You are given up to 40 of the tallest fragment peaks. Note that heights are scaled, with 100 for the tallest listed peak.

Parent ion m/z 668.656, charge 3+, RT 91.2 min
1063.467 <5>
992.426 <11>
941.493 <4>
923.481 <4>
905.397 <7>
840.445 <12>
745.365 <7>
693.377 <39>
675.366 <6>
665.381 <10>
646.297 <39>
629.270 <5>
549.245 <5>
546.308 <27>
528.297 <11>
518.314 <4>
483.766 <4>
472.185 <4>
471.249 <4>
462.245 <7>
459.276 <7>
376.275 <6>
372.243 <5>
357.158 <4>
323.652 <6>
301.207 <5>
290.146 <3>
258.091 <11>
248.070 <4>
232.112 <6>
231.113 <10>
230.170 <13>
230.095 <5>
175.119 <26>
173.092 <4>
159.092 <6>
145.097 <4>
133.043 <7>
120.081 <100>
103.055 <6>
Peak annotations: [(120.081, "immonium F"), (646.297, "y5"), (693.377, "b5"), (546.308, "b4"), (175.119, "y1"), (230.170, "tag ion"), (840.445, "b6"), (258.091, "int PC[+57.0215]"), (992.426, "y8"), (528.297, "b4-18"), (665.381, "a5"), (745.365, "y6"), (905.397, "y7"), (459.276, "b3"), (133.043, "immonium C(cam)"), (675.366, "b5-18"), (323.652, "y5(2+)"), (629.270, "y5-17"), (1063.467, "y9"), (301.207, "b1"), (549.245, "y4"), (372.243, "b2"), (230.095, "int PC[+57.0215]-28"), (923.481, "b7-18"), (357.158, "int C[+57.0215]VP"), (518.314, "a4"), (248.070, "int SC[+57.0215]"), (472.185, "int PC[+57.0215]VD"), (173.092, "int TA"), (145.097, "int TA-28"), (941.493, "b7"), (290.146, "y2")]
Interpretation: [+229.1629]-AASSFFTASC[+57.0215]VPC[+57.0215]VDR
Estimated probability: 99%
Competing matches: none close
PTMs: a TMT 6/10/11-plex tag on the N-terminus, carbamidomethylation on C10 and carbamidomethylation on C13
Molecular formula: C83[13C]4H135N22[15N]O27S2
Share of listed intensity explained: 89%
Bonds covered: 14 of 15
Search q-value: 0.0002
Precursor neutral mass: 2002.946 Da
Stretches of unproven order: C13-V14

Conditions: The sample comes from Canis lupus familiaris. Sample conditions: material: blood plasma. The protease here was trypsin. The measurements were made on Q Exactive Plus.